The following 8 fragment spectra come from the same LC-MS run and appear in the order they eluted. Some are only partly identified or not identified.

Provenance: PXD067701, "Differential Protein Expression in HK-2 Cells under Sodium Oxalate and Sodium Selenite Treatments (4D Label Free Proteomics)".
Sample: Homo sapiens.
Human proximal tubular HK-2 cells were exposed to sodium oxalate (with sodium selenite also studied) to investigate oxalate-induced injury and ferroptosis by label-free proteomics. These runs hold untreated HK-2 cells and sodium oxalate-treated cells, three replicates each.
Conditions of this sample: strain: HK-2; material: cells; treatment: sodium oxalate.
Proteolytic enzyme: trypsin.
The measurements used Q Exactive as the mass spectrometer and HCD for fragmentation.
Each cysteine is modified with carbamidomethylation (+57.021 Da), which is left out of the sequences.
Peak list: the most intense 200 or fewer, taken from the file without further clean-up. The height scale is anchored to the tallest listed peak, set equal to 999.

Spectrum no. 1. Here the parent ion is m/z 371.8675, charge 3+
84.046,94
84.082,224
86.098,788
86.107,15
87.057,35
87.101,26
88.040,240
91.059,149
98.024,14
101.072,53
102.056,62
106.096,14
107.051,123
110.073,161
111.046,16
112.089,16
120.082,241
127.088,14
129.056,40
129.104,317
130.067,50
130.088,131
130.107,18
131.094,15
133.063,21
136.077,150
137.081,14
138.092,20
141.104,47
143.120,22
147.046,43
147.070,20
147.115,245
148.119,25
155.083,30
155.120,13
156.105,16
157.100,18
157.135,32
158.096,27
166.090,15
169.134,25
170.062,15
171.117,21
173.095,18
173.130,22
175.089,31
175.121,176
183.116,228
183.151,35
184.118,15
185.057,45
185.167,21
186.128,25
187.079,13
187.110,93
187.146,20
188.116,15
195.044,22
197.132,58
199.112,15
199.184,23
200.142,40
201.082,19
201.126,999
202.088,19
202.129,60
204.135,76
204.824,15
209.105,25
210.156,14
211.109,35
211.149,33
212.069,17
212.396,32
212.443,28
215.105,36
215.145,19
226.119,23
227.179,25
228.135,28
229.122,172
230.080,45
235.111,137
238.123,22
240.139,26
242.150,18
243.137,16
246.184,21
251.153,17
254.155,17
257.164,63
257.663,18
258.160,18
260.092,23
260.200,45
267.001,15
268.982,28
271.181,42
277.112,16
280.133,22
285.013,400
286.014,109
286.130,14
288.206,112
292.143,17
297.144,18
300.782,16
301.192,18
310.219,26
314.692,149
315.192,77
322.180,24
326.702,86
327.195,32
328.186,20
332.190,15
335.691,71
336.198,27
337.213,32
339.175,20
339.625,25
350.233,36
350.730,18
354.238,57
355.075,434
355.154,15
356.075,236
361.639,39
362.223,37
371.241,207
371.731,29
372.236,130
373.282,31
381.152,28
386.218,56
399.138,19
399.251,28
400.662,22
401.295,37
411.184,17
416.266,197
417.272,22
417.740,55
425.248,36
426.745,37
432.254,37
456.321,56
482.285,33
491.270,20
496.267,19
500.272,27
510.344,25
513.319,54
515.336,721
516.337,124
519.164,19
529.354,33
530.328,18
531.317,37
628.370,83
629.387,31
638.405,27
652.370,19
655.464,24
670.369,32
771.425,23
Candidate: DNLTCHLLK (likely, 75%) / anything else (unlikely, 25%)
Measured neutral mass: 1112.581 Da
Ion assignments:
m/z 147.115: y1
m/z 260.200: y2
m/z 187.146: y3++
m/z 510.344: y4
m/z 670.369: y5
m/z 335.691: y5++
m/z 771.425: y6
m/z 386.218: y6++
m/z 230.080: b2
m/z 129.104: y1-H2O
m/z 130.088: y1-NH3
m/z 491.270: y8-NH3++
m/z 212.069: b2-H2O
m/z 88.040: a1
m/z 84.082: Imm-K-NH3
m/z 86.098: Imm-L/I
m/z 87.057: Imm-N
m/z 110.073: Imm-H
m/z 87.101: Imm-L/I 13C
m/z 130.107: y1-H2O 13C
m/z 148.119: y1 13C

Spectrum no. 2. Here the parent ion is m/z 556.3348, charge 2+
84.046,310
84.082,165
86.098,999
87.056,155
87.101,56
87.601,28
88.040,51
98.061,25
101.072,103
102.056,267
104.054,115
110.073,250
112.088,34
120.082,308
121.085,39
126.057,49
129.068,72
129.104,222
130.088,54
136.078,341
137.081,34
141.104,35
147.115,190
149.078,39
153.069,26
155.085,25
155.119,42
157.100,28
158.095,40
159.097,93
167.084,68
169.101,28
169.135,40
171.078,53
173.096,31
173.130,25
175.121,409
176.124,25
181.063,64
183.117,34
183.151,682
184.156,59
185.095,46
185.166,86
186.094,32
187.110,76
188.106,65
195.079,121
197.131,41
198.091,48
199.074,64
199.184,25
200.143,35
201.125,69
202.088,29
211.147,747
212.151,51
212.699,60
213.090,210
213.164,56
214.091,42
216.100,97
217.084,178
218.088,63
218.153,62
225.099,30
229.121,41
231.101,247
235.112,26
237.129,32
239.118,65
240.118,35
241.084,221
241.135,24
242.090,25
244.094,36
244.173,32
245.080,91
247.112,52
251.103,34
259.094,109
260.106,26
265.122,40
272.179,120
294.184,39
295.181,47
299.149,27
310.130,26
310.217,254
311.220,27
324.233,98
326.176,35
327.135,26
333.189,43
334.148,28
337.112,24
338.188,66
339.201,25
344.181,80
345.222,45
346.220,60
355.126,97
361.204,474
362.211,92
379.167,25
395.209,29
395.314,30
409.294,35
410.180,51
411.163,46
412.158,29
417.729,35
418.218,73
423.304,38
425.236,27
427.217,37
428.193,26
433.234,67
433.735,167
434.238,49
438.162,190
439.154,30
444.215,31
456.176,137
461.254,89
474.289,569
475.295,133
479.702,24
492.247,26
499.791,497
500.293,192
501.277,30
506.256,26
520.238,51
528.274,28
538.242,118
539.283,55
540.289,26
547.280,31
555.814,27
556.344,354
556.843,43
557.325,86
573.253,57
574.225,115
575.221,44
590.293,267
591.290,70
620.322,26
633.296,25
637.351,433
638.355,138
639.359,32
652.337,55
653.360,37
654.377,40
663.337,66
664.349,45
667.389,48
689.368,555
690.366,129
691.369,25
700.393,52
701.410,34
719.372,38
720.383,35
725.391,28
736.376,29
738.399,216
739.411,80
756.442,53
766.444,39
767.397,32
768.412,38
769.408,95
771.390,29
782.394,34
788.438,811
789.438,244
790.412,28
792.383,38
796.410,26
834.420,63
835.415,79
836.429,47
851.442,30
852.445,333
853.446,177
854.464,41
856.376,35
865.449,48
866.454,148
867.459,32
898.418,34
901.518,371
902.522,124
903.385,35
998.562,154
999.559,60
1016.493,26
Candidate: IPIVVEQTGR (confident, 99%)
Molecular formula: C49H86N14O15
Protein match: ATP-dependent Clp protease proteolytic subunit, mitochondrial (CLPP, Q16740)
Measured neutral mass: 1110.655 Da
Order not fixed by the main ion series: T8-G9
Ion assignments:
m/z 175.121: y1
m/z 333.189: y3
m/z 461.254: y4
m/z 590.293: y5
m/z 689.368: y6
m/z 788.438: y7
m/z 901.518: y8
m/z 998.562: y9
m/z 499.791: y9++
m/z 211.147: b2
m/z 324.233: b3
m/z 423.304: b4
m/z 158.095: y1-NH3
m/z 183.151: a2
m/z 310.217: PIV internal
m/z 84.046: Imm-E-H2O
m/z 86.098: Imm-L/I
m/z 101.072: Imm-Q
m/z 102.056: Imm-E
m/z 112.088: Imm-R-NH3
m/z 87.101: Imm-L/I 13C
m/z 176.124: y1 13C
m/z 184.156: a2 13C
m/z 212.151: b2 13C
m/z 311.220: PIV internal 13C
m/z 500.293: y9++ 13C
m/z 690.366: y6 13C
m/z 691.369: y6 13C2
m/z 789.438: y7 13C
m/z 902.522: y8 13C
m/z 999.559: y9 13C

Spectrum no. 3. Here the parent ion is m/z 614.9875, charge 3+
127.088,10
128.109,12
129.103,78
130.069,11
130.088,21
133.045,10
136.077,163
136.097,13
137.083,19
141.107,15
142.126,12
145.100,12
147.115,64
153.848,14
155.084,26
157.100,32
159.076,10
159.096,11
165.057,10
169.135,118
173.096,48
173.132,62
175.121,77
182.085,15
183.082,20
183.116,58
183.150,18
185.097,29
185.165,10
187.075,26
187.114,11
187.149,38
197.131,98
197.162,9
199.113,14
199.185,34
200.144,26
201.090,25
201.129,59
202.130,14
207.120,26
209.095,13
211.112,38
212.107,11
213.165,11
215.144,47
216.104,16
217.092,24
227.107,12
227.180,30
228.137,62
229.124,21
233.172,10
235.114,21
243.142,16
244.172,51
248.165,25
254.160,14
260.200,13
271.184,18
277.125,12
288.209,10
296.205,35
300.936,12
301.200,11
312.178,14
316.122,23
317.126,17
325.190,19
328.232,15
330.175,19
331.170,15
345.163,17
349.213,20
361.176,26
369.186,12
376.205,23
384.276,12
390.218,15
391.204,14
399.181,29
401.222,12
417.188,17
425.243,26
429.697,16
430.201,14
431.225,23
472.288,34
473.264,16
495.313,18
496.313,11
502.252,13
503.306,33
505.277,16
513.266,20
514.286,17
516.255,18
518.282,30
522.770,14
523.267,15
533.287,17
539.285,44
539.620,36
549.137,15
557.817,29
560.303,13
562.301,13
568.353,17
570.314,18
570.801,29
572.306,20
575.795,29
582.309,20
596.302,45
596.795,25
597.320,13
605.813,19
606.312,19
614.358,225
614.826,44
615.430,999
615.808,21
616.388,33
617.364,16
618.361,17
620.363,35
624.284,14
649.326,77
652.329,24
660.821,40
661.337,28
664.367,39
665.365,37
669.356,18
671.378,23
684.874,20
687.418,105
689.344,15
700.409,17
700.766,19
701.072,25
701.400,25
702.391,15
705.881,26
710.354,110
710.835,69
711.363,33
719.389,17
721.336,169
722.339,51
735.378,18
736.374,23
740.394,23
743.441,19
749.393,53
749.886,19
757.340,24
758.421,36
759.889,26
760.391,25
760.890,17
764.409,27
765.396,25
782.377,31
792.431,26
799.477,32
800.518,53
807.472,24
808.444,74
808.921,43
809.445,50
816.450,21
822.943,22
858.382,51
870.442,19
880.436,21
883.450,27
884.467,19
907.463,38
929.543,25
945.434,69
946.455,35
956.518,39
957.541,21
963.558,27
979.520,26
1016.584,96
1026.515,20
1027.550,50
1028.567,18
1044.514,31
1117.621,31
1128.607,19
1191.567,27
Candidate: LNPVVEFVSHPSTTCR (probable, 90%)
Molecular formula: C80H127N23O25S
Protein match: DNA-dependent protein kinase catalytic subunit (PRKDC, P78527)
Measured neutral mass: 1841.941 Da
Order not fixed by the main ion series: L1-N2, S12-C15
Ion assignments:
m/z 175.121: y1
m/z 624.284: y5
m/z 721.336: y6
m/z 361.176: y6++
m/z 858.382: y7
m/z 429.697: y7++
m/z 945.434: y8
m/z 1044.514: y9
m/z 1191.567: y10
m/z 660.821: y11++
m/z 710.354: y12++
m/z 759.889: y13++
m/z 228.137: b2
m/z 325.190: b3
m/z 211.112: b2-NH3
m/z 200.144: a2
m/z 133.045: Imm-C(cam)
m/z 430.201: y7++ 13C
m/z 722.339: y6 13C
m/z 760.391: y13++ 13C
m/z 760.890: y13++ 13C2

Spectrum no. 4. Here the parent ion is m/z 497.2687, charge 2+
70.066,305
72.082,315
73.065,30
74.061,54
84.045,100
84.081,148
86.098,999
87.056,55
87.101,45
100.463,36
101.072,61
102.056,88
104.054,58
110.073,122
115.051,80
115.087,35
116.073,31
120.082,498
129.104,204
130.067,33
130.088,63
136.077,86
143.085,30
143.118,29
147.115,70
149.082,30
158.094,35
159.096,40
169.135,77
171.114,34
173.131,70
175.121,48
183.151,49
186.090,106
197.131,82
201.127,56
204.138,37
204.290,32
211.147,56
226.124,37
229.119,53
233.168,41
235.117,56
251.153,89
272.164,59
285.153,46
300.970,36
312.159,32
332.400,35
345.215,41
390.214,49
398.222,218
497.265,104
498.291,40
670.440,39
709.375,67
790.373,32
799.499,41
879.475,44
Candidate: (+43.01)-AAVTAFWGK (possible, 60%) / anything else (possible, 40%)
Measured neutral mass: 992.523 Da
Ion assignments:
m/z 147.115: y1
m/z 204.138: y2
m/z 390.214: y3
m/z 709.375: y6
m/z 879.475: y8
m/z 115.051: b1
m/z 186.090: b2
m/z 285.153: b3
m/z 790.373: b7
m/z 129.104: y1-H2O
m/z 130.088: y1-NH3
m/z 87.056: a1
m/z 158.094: a2
m/z 497.265: p++
m/z 272.164: AVT internal
m/z 72.082: Imm-V
m/z 74.061: Imm-T
m/z 84.081: Imm-K-NH3
m/z 120.082: Imm-F

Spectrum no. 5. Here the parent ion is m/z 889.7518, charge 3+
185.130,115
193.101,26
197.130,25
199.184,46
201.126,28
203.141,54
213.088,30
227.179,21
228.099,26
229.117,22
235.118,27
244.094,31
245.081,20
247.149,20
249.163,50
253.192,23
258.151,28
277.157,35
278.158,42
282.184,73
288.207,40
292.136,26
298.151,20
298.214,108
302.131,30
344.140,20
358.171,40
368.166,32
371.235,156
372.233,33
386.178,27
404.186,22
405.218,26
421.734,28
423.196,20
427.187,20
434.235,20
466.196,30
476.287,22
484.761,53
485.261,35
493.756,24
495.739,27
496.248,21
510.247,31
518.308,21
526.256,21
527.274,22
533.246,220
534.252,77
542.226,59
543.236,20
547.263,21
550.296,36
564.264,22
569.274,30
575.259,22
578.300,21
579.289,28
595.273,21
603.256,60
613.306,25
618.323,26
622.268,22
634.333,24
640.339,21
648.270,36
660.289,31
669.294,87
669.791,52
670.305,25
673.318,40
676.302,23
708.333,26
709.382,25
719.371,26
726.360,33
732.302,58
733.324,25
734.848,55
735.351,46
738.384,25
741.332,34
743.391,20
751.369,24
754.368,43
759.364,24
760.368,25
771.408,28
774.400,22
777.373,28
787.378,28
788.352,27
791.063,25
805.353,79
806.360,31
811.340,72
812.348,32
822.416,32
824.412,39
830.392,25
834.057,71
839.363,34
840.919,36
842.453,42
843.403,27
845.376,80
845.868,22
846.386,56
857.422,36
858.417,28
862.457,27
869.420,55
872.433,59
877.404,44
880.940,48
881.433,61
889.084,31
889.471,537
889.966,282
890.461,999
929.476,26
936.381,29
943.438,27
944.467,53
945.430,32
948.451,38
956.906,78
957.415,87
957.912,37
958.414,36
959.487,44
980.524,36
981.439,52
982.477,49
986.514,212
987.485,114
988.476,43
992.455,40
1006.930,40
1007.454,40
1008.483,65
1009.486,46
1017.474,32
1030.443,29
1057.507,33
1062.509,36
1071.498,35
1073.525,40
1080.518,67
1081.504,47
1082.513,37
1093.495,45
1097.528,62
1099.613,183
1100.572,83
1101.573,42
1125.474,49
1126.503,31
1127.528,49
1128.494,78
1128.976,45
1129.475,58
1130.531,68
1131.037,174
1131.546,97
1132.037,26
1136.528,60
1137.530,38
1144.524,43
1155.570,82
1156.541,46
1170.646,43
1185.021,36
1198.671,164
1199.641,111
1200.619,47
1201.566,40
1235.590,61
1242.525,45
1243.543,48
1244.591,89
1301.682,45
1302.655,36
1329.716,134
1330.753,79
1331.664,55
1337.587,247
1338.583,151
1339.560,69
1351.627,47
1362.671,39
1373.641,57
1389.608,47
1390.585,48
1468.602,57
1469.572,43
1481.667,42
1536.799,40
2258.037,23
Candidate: ALLIDEVCCQNDGPHSALYTMMK with an M+1 precursor (unlikely, 30%) / ALLIDEVCCQN(+0.98)DGPHSALYTMMK (unlikely, 25%) / ALLIDEVCCQ(+0.98)NDGPHSALYTMMK (unlikely, 10%) / anything else (unlikely, 35%)
Measured neutral mass: 2666.234 Da (M+1 peak)
Ion assignments (best match):
m/z 278.158: y2
m/z 510.247: y4
m/z 673.318: y5
m/z 857.422: y7
m/z 944.467: y8
m/z 1081.504: y9
m/z 1235.590: y11
m/z 956.906: y16++
m/z 1128.494: y19++
m/z 1185.021: y20++
m/z 185.130: b2
m/z 298.214: b3
m/z 2258.037: b20
m/z 788.352: y14-NH3++
m/z 988.476: b18-H2O++
m/z 858.417: y7 13C
m/z 957.415: y16++ 13C
m/z 957.912: y16++ 13C2
m/z 958.414: y16++ 13C3
m/z 1082.513: y9 13C

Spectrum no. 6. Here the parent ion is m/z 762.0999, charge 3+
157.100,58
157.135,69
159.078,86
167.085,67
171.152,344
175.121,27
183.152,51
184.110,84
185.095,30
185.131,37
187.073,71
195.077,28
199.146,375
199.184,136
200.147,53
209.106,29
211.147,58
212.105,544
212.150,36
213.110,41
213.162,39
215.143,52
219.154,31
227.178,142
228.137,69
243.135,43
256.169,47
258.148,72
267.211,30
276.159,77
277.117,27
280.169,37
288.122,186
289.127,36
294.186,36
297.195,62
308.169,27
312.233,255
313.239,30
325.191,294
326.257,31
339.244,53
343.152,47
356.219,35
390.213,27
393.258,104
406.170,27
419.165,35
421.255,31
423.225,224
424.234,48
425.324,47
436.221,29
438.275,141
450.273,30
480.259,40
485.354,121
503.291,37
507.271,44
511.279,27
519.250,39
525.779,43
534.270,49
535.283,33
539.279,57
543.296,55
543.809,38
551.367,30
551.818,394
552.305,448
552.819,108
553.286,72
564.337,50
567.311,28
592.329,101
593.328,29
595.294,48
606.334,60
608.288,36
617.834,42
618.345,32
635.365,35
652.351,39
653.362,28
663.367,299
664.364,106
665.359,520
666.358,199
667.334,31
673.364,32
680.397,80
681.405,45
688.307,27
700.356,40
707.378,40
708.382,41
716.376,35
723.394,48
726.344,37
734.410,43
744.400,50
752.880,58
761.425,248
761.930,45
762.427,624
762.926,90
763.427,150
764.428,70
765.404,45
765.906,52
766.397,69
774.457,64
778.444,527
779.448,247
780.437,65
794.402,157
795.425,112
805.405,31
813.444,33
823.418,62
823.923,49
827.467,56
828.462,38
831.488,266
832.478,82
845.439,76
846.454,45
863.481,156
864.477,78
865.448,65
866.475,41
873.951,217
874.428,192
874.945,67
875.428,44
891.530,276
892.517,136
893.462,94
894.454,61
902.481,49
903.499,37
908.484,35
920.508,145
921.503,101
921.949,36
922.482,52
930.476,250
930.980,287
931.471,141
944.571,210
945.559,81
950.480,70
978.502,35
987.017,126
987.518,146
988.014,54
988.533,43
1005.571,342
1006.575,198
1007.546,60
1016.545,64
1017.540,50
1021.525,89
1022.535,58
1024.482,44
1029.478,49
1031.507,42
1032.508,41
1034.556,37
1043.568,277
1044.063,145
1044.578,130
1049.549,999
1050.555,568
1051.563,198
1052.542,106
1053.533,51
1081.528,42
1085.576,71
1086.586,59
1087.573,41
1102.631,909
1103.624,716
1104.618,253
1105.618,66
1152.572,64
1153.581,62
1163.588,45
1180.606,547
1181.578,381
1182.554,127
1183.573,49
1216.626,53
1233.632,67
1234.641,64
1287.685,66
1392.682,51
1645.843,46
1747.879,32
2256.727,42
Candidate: VVLLLTDDQDEVLGGMTPLKK (probable, 90%)
Molecular formula: C101H174N24O33S
Protein match: N-acetylglucosamine-6-sulfatase (GNS, P15586)
Measured neutral mass: 2283.278 Da
Order not fixed by the main ion series: D10-V12, G15-T17, P18-K21
Ion assignments:
m/z 485.354: y4
m/z 774.457: y7
m/z 831.488: y8
m/z 944.571: y9
m/z 1287.685: y12
m/z 708.382: y13++
m/z 765.906: y14++
m/z 1645.843: y15
m/z 823.418: y15++
m/z 873.951: y16++
m/z 930.476: y17++
m/z 987.017: y18++
m/z 1043.568: y19++
m/z 199.146: b2
m/z 312.233: b3
m/z 425.324: b4
m/z 635.365: y12-H2O++
m/z 978.502: y18-NH3++
m/z 1034.556: y19-H2O++
m/z 171.152: a2
m/z 200.147: b2 13C
m/z 313.239: b3 13C
m/z 823.923: y15++ 13C
m/z 930.980: y17++ 13C
m/z 987.518: y18++ 13C
m/z 988.014: y18++ 13C2
m/z 1044.063: y19++ 13C

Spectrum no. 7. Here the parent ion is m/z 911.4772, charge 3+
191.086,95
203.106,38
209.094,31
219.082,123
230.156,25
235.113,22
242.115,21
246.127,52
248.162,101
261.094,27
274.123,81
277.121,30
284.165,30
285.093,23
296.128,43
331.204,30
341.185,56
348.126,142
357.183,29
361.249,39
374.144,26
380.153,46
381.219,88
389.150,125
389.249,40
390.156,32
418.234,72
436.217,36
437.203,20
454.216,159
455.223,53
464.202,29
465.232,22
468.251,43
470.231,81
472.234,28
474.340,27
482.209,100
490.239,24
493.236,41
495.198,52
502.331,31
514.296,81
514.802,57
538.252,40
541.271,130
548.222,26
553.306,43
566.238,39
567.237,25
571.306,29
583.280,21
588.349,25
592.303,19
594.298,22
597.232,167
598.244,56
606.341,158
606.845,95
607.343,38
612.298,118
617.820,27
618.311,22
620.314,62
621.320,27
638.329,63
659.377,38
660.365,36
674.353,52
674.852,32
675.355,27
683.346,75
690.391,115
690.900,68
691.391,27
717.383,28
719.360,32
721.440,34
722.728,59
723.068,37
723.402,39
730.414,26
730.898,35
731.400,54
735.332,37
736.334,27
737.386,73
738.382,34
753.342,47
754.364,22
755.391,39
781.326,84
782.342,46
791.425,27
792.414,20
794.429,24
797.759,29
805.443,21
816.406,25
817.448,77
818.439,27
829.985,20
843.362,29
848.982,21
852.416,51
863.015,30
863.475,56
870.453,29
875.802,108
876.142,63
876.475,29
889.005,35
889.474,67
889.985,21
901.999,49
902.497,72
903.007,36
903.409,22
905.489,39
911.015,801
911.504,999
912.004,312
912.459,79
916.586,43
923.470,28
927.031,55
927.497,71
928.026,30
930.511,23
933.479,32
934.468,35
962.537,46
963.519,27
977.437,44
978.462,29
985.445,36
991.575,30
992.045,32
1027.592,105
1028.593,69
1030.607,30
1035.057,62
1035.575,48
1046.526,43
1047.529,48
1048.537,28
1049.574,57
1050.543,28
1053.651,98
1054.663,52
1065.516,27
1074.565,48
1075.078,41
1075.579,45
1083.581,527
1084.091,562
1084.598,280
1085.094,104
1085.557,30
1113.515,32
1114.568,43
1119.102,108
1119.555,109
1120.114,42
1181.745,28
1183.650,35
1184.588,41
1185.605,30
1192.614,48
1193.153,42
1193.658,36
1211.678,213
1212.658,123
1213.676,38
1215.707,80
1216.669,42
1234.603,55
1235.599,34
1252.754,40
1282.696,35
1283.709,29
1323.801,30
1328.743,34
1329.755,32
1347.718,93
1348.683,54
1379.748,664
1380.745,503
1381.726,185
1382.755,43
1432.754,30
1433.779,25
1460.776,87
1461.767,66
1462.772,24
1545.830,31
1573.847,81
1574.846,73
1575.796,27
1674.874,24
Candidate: SMEFAPSEGAGTQDAAKPLEVLLLEK with an M+1 precursor (likely, 75%) / anything else (unlikely, 25%)
Measured neutral mass: 2731.410 Da (M+1 peak)
Ion assignments:
m/z 389.249: y3
m/z 502.331: y4
m/z 1053.651: y9
m/z 1181.745: y10
m/z 863.015: y16++
m/z 927.031: y18++
m/z 1035.057: y20++
m/z 1083.581: y21++
m/z 1119.102: y22++
m/z 219.082: b2
m/z 348.126: b3
m/z 495.198: b4
m/z 566.238: b5
m/z 1074.565: y21-H2O++
m/z 1183.650: y23-H2O++
m/z 548.222: b5-H2O
m/z 191.086: a2
m/z 567.237: b5 13C
m/z 1054.663: y9 13C
m/z 1084.091: y21++ 13C
m/z 1084.598: y21++ 13C2
m/z 1085.094: y21++ 13C3

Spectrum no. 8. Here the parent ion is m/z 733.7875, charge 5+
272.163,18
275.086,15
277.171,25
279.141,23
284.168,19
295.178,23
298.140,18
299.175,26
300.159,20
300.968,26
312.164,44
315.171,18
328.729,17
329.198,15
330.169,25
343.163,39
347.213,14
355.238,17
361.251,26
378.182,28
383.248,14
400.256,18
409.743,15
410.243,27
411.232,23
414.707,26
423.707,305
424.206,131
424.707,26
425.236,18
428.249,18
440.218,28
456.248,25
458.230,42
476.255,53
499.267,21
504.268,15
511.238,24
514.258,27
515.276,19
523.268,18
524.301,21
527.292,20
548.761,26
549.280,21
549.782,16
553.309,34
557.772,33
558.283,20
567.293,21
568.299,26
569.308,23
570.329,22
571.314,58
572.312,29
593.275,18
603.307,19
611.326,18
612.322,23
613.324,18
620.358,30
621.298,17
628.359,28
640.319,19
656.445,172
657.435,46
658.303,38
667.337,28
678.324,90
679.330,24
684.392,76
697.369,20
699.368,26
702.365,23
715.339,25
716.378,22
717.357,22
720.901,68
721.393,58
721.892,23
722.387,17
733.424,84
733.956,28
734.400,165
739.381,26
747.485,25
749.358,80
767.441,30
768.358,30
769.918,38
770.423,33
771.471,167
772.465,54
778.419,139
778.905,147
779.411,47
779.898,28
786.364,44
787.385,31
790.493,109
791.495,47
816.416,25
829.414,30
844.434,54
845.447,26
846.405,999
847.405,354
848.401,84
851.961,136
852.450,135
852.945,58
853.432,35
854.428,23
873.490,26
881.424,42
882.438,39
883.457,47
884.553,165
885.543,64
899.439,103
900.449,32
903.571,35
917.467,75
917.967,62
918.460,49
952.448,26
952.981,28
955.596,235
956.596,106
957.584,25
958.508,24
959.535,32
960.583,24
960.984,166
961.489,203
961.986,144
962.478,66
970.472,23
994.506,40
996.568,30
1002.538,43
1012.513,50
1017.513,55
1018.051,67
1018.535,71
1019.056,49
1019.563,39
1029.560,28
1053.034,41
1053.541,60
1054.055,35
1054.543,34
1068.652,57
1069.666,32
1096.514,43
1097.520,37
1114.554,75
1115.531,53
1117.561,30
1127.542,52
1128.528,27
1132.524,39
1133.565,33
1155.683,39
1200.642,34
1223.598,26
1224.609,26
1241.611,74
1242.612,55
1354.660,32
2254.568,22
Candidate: no confident match
Measured neutral mass: 3663.901 Da